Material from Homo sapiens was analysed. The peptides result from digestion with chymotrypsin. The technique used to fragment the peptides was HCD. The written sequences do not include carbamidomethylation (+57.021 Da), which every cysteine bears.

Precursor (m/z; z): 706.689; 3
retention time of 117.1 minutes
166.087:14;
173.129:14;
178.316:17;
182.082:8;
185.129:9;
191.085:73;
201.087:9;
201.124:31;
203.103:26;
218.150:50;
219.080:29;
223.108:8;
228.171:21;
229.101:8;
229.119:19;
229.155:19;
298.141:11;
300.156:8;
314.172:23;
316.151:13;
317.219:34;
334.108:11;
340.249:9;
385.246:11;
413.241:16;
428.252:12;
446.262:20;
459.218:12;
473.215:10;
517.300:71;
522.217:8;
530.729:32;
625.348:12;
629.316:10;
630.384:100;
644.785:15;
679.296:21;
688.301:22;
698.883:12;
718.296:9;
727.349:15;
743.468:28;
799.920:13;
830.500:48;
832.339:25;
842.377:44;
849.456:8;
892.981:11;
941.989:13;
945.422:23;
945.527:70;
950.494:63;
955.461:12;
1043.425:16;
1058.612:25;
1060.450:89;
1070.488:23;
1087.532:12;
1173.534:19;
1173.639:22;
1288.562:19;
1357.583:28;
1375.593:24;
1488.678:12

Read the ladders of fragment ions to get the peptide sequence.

From precursor m/z 706.689 and charge 3+, the neutral mass comes to 2117.045 Da.

The y ions, taken from the C-terminus, build up from water plus a proton (19.018):
y2 218.150: +199.132 = a gap that fits A + K (order open)
y3 317.219: +99.069 = V
y4 446.262: +129.043 = E
y5 517.300: +71.038 = A
y6 630.384: +113.084 = L/I
y7 743.468: +113.084 = L/I
y8 830.500: +87.032 = S
y9 945.527: +115.027 = D
y10 1058.612: +113.085 = L/I
y11 1173.639: +115.027 = D
How far from the last y ion to MH+? 944.41 = an unread stretch

Start at 1.007 (a proton) and follow the b series from the N-terminus:
b2 219.080: +218.073 = a gap that fits A + M(+15.99), or M + S (order open)
b3 334.108: +115.028 = D
b ion 718.296: +384.188 = an unread stretch
b ion 832.339: +114.043 = N
b ion 945.422: +113.083 = L/I
b ion 1060.450: +115.028 = D
b ion 1173.534: +113.084 = L/I
b ion 1288.562: +115.028 = D
b ion 1375.593: +87.031 = S
b ion 1488.678: +113.085 = L/I

Result: <gap 218.073>D<gap 384.188>NLDLDSLLAEV<gap 199.132>, incomplete where a mass is shown. Mass does not tell L from I, so L stands for either.

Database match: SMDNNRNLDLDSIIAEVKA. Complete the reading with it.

218.073 Da is SM, whose residues add up to 218.073.
384.188 Da is NNR, whose residues add up to 384.187.
199.132 Da is KA, whose residues add up to 199.132.
Whole peptide: calculated 2117.042 Da, measured 2117.045.

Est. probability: 99%
Fragment ions:
mz,ion
630.384,y_6
1060.450,b_9
191.085,a_2
517.300,y_5
945.527,y_9
950.494,y_17++
218.150,y_2
830.500,y_8
317.219,y_3
530.729,b_9++
201.124,y_2-NH3
219.080,b_2
1357.583,b_12-H2O
743.468,y_7
1058.612,y_10
832.339,b_7
1375.593,b_12
945.422,b_8
314.172,internal IAE
688.301,b_12++
1173.639,y_11
679.296,b_12-H2O++
228.171,internal VK
446.262,y_4
1288.562,b_11
1173.534,b_10
229.119,internal LD
413.241,internal IAEV
1043.425,b_9-NH3
644.785,b_11++
316.151,internal LDS
941.989,y_17-NH3++
1488.678,b_13
428.252,y_4-H2O
334.108,b_3
385.246,internal SIIA
892.981,y_16++
298.141,internal LDS-H2O
473.215,b_8++
185.129,internal IA
718.296,b_6
201.087,internal AE
522.217,b_9-NH3++
300.156,internal AEV